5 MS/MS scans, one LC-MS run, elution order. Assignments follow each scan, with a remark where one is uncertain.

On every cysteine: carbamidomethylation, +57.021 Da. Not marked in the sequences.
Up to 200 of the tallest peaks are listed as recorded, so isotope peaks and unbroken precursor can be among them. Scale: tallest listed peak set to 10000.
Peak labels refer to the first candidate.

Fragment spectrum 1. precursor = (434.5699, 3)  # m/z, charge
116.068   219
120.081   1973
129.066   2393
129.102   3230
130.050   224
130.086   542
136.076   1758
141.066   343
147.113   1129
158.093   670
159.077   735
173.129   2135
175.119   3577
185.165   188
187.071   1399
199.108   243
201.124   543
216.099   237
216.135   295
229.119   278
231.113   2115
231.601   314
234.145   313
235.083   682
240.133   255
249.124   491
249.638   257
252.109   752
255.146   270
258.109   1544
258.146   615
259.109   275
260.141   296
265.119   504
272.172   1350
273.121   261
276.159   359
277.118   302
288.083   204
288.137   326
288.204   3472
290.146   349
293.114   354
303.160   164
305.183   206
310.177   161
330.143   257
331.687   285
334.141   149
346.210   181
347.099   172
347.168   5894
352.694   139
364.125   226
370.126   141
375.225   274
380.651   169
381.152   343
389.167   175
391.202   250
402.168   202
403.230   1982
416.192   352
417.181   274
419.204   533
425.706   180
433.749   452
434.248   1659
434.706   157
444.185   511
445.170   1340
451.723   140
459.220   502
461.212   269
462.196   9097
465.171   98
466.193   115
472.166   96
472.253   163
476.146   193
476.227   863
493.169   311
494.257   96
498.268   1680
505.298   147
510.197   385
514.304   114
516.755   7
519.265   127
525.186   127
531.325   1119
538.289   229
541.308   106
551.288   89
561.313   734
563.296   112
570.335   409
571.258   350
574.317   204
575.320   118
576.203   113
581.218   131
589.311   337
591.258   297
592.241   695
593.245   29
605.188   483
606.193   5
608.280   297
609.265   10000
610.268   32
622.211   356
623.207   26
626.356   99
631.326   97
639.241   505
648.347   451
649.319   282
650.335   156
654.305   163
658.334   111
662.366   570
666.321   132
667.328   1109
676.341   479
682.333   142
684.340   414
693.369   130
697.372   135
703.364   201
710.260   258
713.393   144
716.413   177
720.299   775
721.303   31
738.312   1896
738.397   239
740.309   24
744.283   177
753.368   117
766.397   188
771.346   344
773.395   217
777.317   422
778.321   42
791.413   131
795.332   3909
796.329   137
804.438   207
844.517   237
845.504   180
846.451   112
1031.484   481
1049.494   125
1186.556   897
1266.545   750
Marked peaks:
175.119 → y1
272.172 → y2
498.268 → y4
249.638 → y4++
713.393 → y6
419.204 → b3
476.227 → b4
589.311 → b5
676.341 → b6
804.438 → b7
158.093 → y1-NH3
255.146 → y2-NH3
658.334 → b6-H2O
561.313 → a5
648.347 → a6
120.081 → F immonium
Interpretation: RFDGISKPEPR, probable, 90%
Molecular formula: C57H92N18O17 | Mass error: -0.7 ppm | Residues the ladder does not order: R1-D3, P8-E9
Probable co-eluting peptide: NHEEEMKDLR (3+), giving b2 252.109, y2 288.204, b3 381.152, y3 403.230, b4 510.197, y4 531.325, b5 639.241, y5 662.366, y6 791.413, y8 1049.494, y9 1186.556

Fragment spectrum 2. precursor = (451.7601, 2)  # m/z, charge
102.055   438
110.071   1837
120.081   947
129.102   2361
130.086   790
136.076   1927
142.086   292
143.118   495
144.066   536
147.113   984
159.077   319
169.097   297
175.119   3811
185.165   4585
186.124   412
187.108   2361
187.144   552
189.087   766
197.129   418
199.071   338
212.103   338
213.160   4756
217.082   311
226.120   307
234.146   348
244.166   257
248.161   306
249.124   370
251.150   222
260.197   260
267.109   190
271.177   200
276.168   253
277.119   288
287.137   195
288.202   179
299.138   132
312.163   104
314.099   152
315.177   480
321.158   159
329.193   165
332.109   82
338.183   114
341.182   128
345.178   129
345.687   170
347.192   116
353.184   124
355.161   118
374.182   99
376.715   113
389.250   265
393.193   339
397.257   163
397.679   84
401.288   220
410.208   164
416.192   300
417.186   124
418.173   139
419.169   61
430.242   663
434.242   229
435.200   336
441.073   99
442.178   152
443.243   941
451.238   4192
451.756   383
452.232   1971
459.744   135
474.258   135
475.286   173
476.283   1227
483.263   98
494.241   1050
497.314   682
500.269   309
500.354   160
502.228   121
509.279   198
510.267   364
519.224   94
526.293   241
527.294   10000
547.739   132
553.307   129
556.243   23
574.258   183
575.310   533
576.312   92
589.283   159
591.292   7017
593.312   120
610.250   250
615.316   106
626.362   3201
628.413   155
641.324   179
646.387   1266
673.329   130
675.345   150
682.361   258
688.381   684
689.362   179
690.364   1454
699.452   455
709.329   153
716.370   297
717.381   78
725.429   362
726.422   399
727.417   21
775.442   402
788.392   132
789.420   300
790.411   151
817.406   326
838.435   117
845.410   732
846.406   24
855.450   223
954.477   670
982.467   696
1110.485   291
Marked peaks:
175.119 → y1
393.193 → y3
494.241 → y4
591.292 → y5
690.364 → y6
345.687 → y6++
213.160 → b2
329.193 → y3-CH4SO
430.242 → y4-CH4SO
527.294 → y5-CH4SO
626.362 → y6-CH4SO
673.329 → y6-NH3
725.429 → y7-CH4SO
185.165 → a2
443.243 → precursor-NH3++
Interpretation: LVVPTAM[+15.9949]R, probable, 90%
Molecular formula: C39H71N11O11S | Mass error: +0.1 ppm | Residues the ladder does not order: L1-V2, A6-M7

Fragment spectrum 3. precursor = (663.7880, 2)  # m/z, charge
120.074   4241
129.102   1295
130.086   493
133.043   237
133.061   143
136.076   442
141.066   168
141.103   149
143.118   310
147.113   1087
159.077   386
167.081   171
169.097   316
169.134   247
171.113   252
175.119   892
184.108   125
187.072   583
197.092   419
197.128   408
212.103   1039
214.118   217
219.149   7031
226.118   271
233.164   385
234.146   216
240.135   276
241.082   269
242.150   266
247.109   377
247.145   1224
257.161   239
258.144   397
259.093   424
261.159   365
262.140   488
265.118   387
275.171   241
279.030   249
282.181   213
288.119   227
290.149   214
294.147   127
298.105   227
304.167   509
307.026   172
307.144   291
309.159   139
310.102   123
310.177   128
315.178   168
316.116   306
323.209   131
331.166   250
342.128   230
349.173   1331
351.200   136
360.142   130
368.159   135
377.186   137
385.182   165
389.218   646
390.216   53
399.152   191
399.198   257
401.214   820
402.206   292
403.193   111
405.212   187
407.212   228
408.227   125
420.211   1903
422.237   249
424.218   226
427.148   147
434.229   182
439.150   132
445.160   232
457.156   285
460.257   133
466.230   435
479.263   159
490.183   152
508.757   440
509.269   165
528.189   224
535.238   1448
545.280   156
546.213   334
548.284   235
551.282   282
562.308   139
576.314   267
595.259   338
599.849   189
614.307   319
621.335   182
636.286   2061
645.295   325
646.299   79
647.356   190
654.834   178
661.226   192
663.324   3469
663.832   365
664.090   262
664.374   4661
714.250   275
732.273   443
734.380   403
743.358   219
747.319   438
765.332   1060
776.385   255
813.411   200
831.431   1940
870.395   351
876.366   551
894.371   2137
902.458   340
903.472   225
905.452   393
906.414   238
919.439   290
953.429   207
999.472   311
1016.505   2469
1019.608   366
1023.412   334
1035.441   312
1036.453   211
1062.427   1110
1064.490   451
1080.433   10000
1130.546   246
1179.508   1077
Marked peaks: nothing assigned
Interpretation: none found

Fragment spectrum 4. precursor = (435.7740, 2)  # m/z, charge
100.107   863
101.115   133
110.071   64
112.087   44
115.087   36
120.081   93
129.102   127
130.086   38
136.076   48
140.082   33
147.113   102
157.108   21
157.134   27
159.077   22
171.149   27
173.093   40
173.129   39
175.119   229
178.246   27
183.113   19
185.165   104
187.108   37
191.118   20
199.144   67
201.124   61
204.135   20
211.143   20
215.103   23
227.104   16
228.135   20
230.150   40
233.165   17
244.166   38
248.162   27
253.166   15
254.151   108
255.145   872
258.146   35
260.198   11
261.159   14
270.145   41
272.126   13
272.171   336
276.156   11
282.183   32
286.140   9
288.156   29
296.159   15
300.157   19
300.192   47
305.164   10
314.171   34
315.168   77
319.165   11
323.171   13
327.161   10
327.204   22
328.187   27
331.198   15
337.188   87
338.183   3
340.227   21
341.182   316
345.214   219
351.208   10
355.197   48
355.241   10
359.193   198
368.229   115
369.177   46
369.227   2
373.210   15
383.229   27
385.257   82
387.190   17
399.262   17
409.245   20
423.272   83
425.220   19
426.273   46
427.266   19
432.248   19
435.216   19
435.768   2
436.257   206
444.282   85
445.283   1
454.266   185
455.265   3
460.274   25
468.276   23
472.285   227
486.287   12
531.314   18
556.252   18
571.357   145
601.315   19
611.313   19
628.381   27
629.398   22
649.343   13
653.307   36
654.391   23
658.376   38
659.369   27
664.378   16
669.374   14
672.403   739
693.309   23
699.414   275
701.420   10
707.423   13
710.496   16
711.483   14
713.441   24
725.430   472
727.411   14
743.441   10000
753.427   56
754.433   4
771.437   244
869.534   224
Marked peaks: nothing assigned
Interpretation: unidentified

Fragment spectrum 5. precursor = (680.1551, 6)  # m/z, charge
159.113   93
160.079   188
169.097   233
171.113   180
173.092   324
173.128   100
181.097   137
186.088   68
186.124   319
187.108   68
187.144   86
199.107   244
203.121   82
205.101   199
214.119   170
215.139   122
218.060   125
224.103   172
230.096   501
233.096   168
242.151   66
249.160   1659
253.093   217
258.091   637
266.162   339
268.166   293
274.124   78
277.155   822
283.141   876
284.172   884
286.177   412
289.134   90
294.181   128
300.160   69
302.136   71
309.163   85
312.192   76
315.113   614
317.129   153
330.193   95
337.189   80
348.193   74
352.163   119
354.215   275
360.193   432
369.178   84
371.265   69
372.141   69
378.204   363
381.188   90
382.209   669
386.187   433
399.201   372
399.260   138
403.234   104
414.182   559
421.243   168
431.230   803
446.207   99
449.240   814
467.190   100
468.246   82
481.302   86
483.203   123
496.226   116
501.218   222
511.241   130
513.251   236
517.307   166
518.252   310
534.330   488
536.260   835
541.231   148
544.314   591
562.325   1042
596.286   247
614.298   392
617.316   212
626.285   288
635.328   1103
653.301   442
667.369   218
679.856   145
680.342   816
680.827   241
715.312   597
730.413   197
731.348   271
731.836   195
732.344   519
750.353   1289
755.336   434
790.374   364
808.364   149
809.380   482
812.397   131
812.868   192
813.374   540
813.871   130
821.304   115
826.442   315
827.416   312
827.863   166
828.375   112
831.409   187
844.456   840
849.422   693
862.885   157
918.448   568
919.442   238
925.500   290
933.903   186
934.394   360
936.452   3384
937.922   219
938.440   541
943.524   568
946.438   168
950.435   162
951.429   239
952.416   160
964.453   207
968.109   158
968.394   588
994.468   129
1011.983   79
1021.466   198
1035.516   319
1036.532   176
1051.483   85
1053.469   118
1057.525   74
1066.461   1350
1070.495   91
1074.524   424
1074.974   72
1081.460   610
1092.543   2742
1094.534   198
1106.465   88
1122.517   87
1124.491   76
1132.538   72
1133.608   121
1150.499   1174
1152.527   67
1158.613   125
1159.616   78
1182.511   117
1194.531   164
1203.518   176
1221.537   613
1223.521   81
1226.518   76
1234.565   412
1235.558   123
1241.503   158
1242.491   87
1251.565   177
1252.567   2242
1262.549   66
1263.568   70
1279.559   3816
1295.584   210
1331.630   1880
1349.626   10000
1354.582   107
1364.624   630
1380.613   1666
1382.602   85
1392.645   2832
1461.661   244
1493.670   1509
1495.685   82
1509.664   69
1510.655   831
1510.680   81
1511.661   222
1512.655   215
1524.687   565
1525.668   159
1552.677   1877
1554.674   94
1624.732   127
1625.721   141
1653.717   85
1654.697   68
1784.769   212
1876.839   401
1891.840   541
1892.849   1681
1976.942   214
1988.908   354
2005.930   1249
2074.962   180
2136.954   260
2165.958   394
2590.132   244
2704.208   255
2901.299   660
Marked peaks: nothing assigned
Interpretation: not identified

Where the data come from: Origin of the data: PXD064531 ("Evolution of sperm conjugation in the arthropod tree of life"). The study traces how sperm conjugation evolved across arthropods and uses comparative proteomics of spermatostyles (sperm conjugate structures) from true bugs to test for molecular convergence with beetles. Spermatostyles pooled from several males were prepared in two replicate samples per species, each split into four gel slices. The digesting enzyme was trypsin. MS/MS acquired on Orbitrap Fusion Lumos.